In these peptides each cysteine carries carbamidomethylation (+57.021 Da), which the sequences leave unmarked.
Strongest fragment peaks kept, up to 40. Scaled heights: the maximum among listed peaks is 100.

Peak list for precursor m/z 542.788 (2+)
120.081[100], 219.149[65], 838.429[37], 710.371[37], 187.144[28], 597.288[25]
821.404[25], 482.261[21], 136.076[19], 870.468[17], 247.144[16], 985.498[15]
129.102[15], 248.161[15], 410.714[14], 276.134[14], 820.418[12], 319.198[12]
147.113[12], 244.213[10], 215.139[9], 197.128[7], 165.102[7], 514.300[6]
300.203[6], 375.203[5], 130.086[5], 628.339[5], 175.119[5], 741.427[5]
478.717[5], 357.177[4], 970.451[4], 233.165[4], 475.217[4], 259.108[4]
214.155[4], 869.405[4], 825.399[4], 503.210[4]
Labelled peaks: 120.081 [immonium F]; 219.149 [a2]; 838.429 [y7]; 710.371 [y6]; 597.288 [y5]; 821.404 [y7-NH3]; 482.261 [y4]; 136.076 [immonium Y]; 247.144 [b2]; 985.498 [y8]; 129.102 [y1-H2O]; 248.161 [y2]; 410.714 [y7-H2O++]; 276.134 [int FQ]; 820.418 [y7-H2O]; 319.198 [y3]; 147.113 [y1]; 375.203 [b3]; 130.086 [y1-NH3]; 357.177 [int QID]
Peptide matches:
#1 VFQIDYATK (99%)
Modified residues: none; Elemental formula: C51H77N11O15; Matched intensity: 77%; Cleavages seen: 8 of 8; Observed mass: 1083.561 Da

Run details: Species sampled: Entamoeba histolytica HM-1:IMSS. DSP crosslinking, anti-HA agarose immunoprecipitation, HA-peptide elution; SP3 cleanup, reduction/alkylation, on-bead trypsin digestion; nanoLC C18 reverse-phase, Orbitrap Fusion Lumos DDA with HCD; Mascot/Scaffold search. The sample: strain: HM-1:IMSS; material: trophozoites; genotype: HA-EhRacM overexpression; treatment: DSP crosslinking; medium: BIS medium; extract: anti-HA co-immunoprecipitation eluate. Peptides were produced with trypsin as the protease. Acquired on Orbitrap Fusion Lumos.